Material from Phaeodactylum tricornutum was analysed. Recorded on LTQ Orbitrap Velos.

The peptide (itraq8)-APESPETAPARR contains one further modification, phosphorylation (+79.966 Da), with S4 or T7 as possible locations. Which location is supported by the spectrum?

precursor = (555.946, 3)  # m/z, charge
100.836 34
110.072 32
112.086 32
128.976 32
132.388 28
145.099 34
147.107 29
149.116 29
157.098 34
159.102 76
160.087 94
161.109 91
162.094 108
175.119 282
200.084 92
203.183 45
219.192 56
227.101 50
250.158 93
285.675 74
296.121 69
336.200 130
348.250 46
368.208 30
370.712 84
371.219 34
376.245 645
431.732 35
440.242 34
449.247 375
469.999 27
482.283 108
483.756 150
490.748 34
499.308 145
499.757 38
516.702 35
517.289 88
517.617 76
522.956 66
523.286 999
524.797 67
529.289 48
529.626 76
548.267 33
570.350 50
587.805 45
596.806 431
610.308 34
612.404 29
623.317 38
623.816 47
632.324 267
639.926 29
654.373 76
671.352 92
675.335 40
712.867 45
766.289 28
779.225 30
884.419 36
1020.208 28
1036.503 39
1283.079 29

Ion(s) y_6^2+ at 336.200 and y_8^2+ at 449.247: match for S4, no match for T7. S4 bears the modification, and the peptide is (itraq8)-APES(ph)PETAPARR.

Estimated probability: 99%
Fragment matches: precursor-H3PO4^3+ (523.286), b_1 (376.245), y_11-H3PO4^2+ (596.806), y_8^2+ (449.247), y_1 (175.119), y_9-H3PO4^2+ (483.756), y_4 (499.308), y_6^2+ (336.200), y_4-NH3 (482.283), y_4^2+ (250.158), y_5^2+ (285.675), y_5 (570.350), PE internal (227.101), a_1 (348.250), y_8-H2O^2+ (440.242), R-NH3 immonium (112.086)